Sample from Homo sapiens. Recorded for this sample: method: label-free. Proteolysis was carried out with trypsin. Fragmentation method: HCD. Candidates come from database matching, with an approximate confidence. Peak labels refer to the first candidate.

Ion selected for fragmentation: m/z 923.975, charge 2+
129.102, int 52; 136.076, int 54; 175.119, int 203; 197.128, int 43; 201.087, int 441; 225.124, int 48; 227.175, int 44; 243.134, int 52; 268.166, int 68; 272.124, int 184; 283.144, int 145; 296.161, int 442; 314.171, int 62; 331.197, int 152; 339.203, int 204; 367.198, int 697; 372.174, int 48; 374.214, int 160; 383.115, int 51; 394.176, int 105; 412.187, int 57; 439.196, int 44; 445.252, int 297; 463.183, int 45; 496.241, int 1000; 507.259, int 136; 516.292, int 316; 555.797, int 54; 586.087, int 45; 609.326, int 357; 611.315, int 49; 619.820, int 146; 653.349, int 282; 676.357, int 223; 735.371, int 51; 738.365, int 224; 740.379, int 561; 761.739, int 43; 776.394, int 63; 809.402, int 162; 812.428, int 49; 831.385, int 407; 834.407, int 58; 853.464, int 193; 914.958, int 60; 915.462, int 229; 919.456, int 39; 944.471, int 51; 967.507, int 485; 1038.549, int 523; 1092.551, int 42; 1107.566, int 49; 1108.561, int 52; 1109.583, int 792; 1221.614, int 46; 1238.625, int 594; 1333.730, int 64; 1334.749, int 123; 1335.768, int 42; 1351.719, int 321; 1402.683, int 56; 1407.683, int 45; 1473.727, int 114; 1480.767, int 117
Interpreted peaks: y1 +R = 175.119; y3 +AQ = 374.214; y4 +A = 445.252; y5 +A = 516.292; y6 +H = 653.349; y7 +S = 740.379; y8 +L = 853.464; y9 +N = 967.507; y10 +A = 1038.549; y11 +A = 1109.583; y12 +E = 1238.625; y12++ = 619.820; y13 +L = 1351.719; y13++ = 676.357; y14 +E = 1480.767; y15++ +A = 776.394; b2 +[Gln->pyro-Glu]-QL = 225.124; b3 +A = 296.161; b4 +A = 367.198; b5 +E = 496.241; b6 +L = 609.326; b7 +E = 738.365; b8 +A = 809.402; b11 +ANL = 1107.566; b14 +SHA = 1402.683; b15 +A = 1473.727; y11-NH3 = 1092.551; a2 = 197.128; a3 = 268.166; a4 = 339.203; precursor-H2O++ = 914.958; precursor-NH3++ = 915.462; int AE = 201.087; int EL = 243.134; int AAE = 272.124; int AEL = 314.171; int ELE = 372.174; b11 isotope = 1108.561
Proposed sequence: [Gln->pyro-Glu]-QLAAELEAANLSHAAAQR
Est. probability: 0.99
Modified residues: cyclisation to pyroglutamate on the N-terminus | Formula: C78H127N25O27 | Theoretical neutral mass: 1845.9333 Da | Share of listed intensity explained: 83% | From protein: Homeobox protein HMX3 (HMX3, A6NHT5) | Observed mass: 1845.935 Da | Order not shown by the fragments: Q1-L2, A16-Q17